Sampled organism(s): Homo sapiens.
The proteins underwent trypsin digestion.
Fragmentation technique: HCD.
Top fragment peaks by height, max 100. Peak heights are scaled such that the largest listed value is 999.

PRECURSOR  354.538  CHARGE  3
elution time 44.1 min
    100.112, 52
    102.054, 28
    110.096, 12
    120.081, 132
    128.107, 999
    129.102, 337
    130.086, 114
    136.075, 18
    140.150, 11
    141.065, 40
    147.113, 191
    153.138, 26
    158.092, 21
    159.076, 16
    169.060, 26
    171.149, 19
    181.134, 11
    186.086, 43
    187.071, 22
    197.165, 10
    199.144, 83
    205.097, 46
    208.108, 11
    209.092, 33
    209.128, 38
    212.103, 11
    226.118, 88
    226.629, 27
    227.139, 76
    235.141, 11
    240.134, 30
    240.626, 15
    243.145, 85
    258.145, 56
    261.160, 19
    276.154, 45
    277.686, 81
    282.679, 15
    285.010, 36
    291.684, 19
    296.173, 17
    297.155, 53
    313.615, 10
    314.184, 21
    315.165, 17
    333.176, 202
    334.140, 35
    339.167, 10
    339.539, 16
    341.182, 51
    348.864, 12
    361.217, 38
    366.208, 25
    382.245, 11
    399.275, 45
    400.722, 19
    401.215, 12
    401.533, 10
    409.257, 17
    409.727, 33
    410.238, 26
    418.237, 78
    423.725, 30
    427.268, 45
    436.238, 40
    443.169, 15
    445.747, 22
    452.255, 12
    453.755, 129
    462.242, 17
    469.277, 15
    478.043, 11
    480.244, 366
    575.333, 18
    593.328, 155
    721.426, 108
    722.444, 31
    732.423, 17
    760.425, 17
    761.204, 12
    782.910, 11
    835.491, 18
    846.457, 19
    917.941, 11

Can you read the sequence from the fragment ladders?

At charge 3+, a precursor m/z of 354.538 gives a neutral mass of 1060.592 Da.

y fragments, read from the C-terminus, starting with one water and one proton (19.018):
y1 147.113: +128.095 = K
y2 276.154: +129.041 = E
y3 333.176: +57.022 = G
y4 480.244: +147.068 = F
y5 593.328: +113.084 = L/I
y6 721.426: +128.098 = K
Intact peptide (MH+) less the final y ion: 340.17 = a stretch that the mass alone does not identify

b series (read from the N-terminus; start 1.007, a proton):
b? 227.139: +226.132 = a stretch that the mass alone does not identify
b? 341.182: +114.043 = N
b? 469.277: +128.095 = K

From these steps alone: (226.132 Da)NKLFGEK. Any L could be I.

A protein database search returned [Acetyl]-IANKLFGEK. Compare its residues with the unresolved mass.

- [Acetyl]-IA: calculated 226.132, observed 226.132
The whole peptide comes to 1060.592 Da, against 1060.592 measured.

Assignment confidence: 99%
Matched peaks: imm. E = 102.05; imm. F = 120.08; a1 = 128.11; y1-H2O = 129.10; y1-NH3 = 130.09; y1 = 147.11; AN-CO internal = 158.09; GE-CO internal = 159.08; GE-H2O internal = 169.06; AN internal = 186.09; GE internal = 187.07; a2 = 199.14; FG internal = 205.10; b2-H2O = 209.13; b4-NH3++ = 226.63; b2 = 227.14; b4++ = 235.14; y4++ = 240.63; NK internal = 243.15; y2-H2O = 258.15; LF internal = 261.16; y2 = 276.15; b5-H2O++ = 282.68; b5++ = 291.68; ANK internal = 314.18; y3-H2O = 315.17; y3 = 333.18; FGE internal = 334.14; b3 = 341.18; prec-NH3+++ = 348.86; y6++ = 361.22; y7-NH3++ = 409.73; y7++ = 418.24; ANKL internal = 427.27; y8++ = 453.76; b4 = 469.28; y4 = 480.24; y5 = 593.33; y6 = 721.43